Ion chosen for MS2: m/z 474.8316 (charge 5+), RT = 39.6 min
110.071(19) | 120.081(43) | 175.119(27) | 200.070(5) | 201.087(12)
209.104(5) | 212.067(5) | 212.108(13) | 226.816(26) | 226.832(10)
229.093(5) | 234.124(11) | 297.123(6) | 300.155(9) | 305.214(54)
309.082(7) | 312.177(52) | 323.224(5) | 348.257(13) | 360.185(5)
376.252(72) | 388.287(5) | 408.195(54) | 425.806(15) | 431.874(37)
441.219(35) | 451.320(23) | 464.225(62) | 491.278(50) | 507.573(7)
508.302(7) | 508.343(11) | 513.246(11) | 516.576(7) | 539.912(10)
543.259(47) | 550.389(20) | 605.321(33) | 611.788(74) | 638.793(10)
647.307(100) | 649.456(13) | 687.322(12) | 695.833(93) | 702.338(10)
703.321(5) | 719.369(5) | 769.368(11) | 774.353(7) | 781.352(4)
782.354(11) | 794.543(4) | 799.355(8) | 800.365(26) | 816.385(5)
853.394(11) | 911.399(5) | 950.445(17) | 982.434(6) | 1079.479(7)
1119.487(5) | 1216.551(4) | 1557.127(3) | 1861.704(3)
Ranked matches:
- (tmtpro)-ADNNNFPAHERPFDEHR - 99%
PTMs: a TMTpro tag on the N-terminus; Formula: C96[13C]7H149N31[15N]2O32; Intensity explained: 77%; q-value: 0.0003; Neutral mass: 2369.122 Da
Matched peaks:
y10++ 647.307
y11++ 695.833
y9++ 611.788
b1 376.252
y11+++ 464.225
y9+++ 408.195
cleaved tag 305.214
y2 312.177
b2 491.278
y8++ 543.259
Imm-F 120.081
y10+++ 431.874
y3 441.219
b3 605.321
y1 175.119
y6 800.365
Imm-H 110.071
y3-H2O++ 212.108
a1 348.257
y11-NH3++ 687.322
y12+++ 513.246
y6-H2O 782.354
y12++ 769.368
b4-NH3 702.338
y10-NH3++ 638.793
y5 703.321
internal NN 229.093
b4 719.369
b5-NH3 816.385
internal AH 209.104

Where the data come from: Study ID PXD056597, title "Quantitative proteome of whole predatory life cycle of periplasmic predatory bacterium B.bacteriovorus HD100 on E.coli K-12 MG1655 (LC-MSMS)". The sample was obtained from Bdellovibrio bacteriovorus HD100. Recorded for this sample: strain: HD100 and K-12 MG1655; material: cell pellet; genotype: wild type; medium: Ca/HEPES buffer. Protease used: trypsin. Instrument for these spectra: Orbitrap Fusion Lumos.